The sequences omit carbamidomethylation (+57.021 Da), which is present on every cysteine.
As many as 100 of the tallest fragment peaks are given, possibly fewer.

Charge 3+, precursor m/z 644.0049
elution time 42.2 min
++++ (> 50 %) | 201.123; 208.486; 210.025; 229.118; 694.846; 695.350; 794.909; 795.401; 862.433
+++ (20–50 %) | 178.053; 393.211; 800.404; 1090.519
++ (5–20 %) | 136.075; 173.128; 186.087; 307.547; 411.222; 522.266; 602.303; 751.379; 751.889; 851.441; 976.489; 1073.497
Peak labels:
m/z 201.123: a2+
m/z 794.909: y14++
m/z 229.118: b2+
m/z 695.350: y12++ M+1
m/z 694.846: y12++
m/z 862.433: y7+
m/z 1090.519: y9+
m/z 851.441: y15++
m/z 602.303: y10++
m/z 186.087: int GQ
m/z 522.266: y4+
m/z 411.222: b4-H2O+
m/z 1073.497: y9-NH3+
m/z 751.379: y13++
m/z 976.489: y8+
Top candidate: EVISLGQINNPKDEFAR, probability 0.99
Modifications: none
Monoisotopic mass: 1928.9956 Da
Precursor mass error: -1.4 ppm
Explained intensity: 64%
Species: Amycolatopsis mediterranei
Precursor neutral mass: 1928.993 Da
Order not fixed by the main ion series: E1-V2, G6-Q7, P11-D13, E14-R17

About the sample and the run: Taxon: Amycolatopsis mediterranei S699. Experimental condition: material: cells. Protease: trypsin. What were the spectra measured on? Q Exactive.